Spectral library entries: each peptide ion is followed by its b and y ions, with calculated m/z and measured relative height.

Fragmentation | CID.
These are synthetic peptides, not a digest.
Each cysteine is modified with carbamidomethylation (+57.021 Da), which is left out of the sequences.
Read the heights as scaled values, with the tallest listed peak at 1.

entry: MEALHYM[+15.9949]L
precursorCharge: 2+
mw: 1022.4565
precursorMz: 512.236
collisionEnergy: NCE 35
#ProductMz|relative abundance|ion
261.090|0.39|b2+
279.137|0.04|y2+
332.127|0.14|b3+
373.171|0.02|b6++
382.194|0.02|y6++
442.201|0.12|y3+
445.212|0.05|b4+
446.688|0.64|b7++
579.260|0.14|y4+
582.270|0.14|b5+
692.344|0.14|y5+
745.334|0.08|b6+
763.381|1.00|y6+
892.369|0.41|b7+

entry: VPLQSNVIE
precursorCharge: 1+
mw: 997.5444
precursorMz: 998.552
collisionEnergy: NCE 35
#ProductMz|relative abundance|ion
310.213|0.02|b3+
438.271|0.21|b4+
525.303|0.14|b5+
639.346|0.37|b6+
689.346|0.02|y6+
738.414|1.00|b7+
802.430|0.04|y7+
851.499|0.97|b8+

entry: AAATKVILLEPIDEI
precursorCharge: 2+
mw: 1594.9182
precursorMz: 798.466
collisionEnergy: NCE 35
#ProductMz|relative abundance|ion
376.171|0.02|y3+
542.330|0.03|b6+
586.308|0.43|y5+
655.414|0.22|b7+
668.398|0.02|b13++
715.351|0.69|y6+
732.919|0.08|b14++
768.498|0.18|b8+
828.435|0.10|y7+
881.582|1.00|b9+
941.519|0.20|y8+
1010.624|0.47|b10+
1054.603|0.03|y9+
1153.672|0.01|y10+
1220.761|0.07|b12+
1335.788|0.02|b13+

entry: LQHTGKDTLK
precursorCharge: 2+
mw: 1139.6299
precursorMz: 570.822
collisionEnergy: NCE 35
#ProductMz|relative abundance|ion
242.150|0.08|b2+
361.245|0.29|y3+
379.209|0.16|b3+
441.227|0.47|b8++
450.251|1.00|y8++
476.271|0.24|y4+
480.257|0.11|b4+
497.769|0.34|b9++
514.280|0.45|y9++
537.278|0.26|b5+
604.366|0.13|y5+
661.388|0.26|y6+
665.373|0.08|b6+
762.436|0.45|y7+
780.400|0.18|b7+
881.448|0.37|b8+
899.495|0.71|y8+
994.532|0.47|b9+

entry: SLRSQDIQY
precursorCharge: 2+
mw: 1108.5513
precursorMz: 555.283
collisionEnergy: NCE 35
#ProductMz|relative abundance|ion
182.081|0.07|y1+
201.123|0.02|b2+
310.140|0.14|y2+
344.175|0.01|b6++
357.224|0.07|b3+
400.717|0.13|b7++
423.224|0.02|y3+
444.257|0.01|b4+
464.746|1.00|b8++
538.251|0.11|y4+
572.315|0.07|b5+
687.342|0.09|b6+
753.341|0.03|y6+
800.426|0.42|b7+
909.442|0.03|y7+
928.485|0.23|b8+

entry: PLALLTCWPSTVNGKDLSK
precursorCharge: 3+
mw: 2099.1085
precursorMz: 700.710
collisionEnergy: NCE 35
#ProductMz|relative abundance|ion
211.144|0.04|b2+
282.181|0.13|b3+
347.229|0.03|y3+
395.265|0.10|b4+
462.256|0.02|y4+
481.269|0.02|y9++
508.349|0.10|b5+
524.785|0.01|y10++
573.312|0.15|y11++
590.351|0.01|y5+
609.397|0.06|b6+
647.372|0.03|y6+
666.351|0.12|y12++
746.367|0.14|y13++
761.415|0.06|y7+
769.428|0.04|b7+
796.891|0.53|y14++
819.937|0.02|b15++
853.433|0.45|y15++
860.484|0.03|y8+
877.451|0.06|b16++
909.975|0.30|y16++
933.993|0.02|b17++
945.493|1.00|y17++
955.507|0.05|b8+
961.531|0.03|y9+
1002.035|0.12|y18++
1048.563|0.02|y10+
1145.616|0.11|y11+

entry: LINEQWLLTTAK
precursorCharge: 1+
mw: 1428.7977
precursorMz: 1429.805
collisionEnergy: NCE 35
#ProductMz|relative abundance|ion
420.245|0.01|y4+
470.261|0.07|b4+
533.329|0.40|y5+
598.320|0.15|b5+
646.413|0.50|y6+
784.399|0.65|b6+
832.493|0.51|y7+
897.483|1.00|b7+
960.551|0.36|y8+
1010.567|0.69|b8+
1089.594|0.29|y9+
1111.615|0.49|b9+
1203.637|0.36|y10+
1212.662|0.12|b10+
1283.699|0.19|b11+
1316.721|0.06|y11+